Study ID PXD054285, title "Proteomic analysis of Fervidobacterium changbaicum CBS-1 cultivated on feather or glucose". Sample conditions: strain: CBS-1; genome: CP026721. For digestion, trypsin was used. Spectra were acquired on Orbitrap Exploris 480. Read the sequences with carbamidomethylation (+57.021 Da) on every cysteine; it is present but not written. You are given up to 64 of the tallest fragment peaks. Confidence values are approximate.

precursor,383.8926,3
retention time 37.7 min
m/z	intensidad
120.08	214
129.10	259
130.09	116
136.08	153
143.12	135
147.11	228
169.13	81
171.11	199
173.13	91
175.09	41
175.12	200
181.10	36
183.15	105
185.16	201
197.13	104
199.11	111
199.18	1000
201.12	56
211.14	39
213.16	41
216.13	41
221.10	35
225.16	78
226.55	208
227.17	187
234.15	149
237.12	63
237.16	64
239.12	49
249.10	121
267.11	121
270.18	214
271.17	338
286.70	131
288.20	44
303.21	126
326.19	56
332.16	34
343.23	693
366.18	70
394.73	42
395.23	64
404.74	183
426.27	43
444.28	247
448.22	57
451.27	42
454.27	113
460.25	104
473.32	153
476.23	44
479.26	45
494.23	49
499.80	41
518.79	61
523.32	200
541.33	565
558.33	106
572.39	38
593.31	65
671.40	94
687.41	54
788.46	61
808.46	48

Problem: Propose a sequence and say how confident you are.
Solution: LVEHINPLSK, 0.99

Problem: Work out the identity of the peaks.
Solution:
  129.10 y1-H2O
  444.28 y4
  147.11 y1
  185.16 a2
  404.74 y7(2+)
  234.15 y2
  130.09 y1-NH3
  558.33 y5
  460.25 y8-H2O(2+)
  671.40 y6
  518.79 y9(2+)
  808.46 y7
  479.26 b4
  426.27 y4-H2O
  213.16 b2
  216.13 y2-H2O

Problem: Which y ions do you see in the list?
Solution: y1, y2, y4, y5, y6, y7 and y9.

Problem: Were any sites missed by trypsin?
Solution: No site was missed.